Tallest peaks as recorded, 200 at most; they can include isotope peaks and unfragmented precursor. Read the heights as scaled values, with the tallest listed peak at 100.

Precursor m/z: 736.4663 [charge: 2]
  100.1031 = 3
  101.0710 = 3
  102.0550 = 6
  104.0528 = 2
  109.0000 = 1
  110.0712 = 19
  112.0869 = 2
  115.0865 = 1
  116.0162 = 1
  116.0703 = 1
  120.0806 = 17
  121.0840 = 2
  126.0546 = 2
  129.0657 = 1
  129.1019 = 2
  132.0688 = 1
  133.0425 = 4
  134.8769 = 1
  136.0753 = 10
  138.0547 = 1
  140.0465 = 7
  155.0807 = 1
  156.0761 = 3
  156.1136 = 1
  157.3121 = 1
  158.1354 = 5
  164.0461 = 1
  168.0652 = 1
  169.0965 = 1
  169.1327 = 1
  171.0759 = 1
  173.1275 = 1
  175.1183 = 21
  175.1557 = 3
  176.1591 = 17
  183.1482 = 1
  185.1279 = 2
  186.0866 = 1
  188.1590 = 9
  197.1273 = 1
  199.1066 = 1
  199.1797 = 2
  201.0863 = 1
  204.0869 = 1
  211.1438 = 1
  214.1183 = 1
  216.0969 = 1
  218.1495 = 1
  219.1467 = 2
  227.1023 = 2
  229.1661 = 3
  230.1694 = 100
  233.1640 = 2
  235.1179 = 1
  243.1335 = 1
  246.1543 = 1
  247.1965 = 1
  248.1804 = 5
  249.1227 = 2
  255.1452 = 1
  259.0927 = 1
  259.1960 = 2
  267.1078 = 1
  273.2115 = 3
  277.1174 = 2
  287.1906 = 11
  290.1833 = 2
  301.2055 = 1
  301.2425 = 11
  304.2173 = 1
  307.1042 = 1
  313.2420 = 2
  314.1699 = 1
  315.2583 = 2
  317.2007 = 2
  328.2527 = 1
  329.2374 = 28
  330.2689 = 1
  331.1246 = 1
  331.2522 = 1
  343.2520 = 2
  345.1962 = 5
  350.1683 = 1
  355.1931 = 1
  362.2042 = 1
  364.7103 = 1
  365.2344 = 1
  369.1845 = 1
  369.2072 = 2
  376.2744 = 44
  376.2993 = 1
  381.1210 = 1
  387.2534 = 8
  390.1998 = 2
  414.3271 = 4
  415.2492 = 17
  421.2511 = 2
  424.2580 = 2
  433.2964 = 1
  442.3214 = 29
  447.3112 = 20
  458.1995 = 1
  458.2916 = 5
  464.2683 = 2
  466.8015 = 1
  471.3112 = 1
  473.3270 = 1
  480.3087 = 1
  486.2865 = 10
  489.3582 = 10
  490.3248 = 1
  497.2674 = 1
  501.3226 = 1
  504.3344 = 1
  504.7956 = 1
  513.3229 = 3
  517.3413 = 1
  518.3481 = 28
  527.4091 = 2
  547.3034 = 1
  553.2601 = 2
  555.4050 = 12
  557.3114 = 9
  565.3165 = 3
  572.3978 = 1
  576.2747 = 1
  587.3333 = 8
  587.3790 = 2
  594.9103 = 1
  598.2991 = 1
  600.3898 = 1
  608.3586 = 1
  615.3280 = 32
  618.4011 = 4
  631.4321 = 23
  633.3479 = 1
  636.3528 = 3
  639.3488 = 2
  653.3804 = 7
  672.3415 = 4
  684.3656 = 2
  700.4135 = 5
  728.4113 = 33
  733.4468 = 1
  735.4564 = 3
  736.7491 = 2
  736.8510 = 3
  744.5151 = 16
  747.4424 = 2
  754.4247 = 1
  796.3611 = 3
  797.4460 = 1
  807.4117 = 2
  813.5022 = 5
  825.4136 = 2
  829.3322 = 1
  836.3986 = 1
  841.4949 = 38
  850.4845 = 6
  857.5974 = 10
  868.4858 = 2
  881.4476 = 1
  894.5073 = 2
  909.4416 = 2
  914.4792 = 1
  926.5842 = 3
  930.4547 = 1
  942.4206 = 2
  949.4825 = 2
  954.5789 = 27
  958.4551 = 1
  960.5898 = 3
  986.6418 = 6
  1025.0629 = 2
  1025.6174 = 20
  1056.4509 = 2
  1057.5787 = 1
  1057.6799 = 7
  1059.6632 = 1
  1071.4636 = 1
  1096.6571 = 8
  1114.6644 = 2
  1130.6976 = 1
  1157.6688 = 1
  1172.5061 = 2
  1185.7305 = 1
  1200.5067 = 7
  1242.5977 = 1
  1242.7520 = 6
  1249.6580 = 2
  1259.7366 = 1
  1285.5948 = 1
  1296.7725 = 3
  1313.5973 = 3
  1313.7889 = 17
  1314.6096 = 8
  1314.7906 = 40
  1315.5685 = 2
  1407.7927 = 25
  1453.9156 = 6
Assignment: [TMT6plex]-GQAELLLAAK[TMT6plex]
ID confidence: 99%
Lower-ranked matches: none found
PTMs: a TMT 6/10/11-plex tag on the N-terminus and a TMT 6/10/11-plex tag on K10 | Formula: C61[13C]8H120N14[15N]2O18 | Monoisotopic mass: 1470.9176 Da | Error: +0.3 ppm | Explained intensity: 47% | Bonds covered: 9 of 9 | Source protein: Phosphoinositide phospholipase C (NEMVEDRAFT_v1g89019, A7RPQ0) | Protein's organism: Nematostella vectensis | Observed mass: 1470.918 Da
Peak identities:
y(1): 376.27
y(2): 447.31
y(3): 518.35
y(4): 631.43
y(5): 744.52
y(6): 857.60
y(7): 986.64
y(8): 1057.68
y(9): 1185.73
b(1): 287.19
b(2): 415.25
b(3): 486.29
b(4): 615.33
b(5): 728.41
b(6): 841.49
b(7): 954.58
b(8): 1025.62
b(9): 1096.66
y(3)-NH3: 501.32
b(4)-NH3: 598.30
a(1): 259.20
a(2): 387.25
a(3): 458.29
a(4): 587.33
a(5): 700.41
a(6): 813.50
a(7): 926.58
internal-AEL: 314.17
imm Q: 101.07
imm E: 102.06
intact tag: 230.17

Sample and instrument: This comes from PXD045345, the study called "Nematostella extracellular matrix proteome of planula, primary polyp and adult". Derived from Nematostella vectensis. Sample details: material: decellularized mesoglea (extracellular matrix). The sample was digested using trypsin. The experiment used Q Exactive as its mass spectrometer.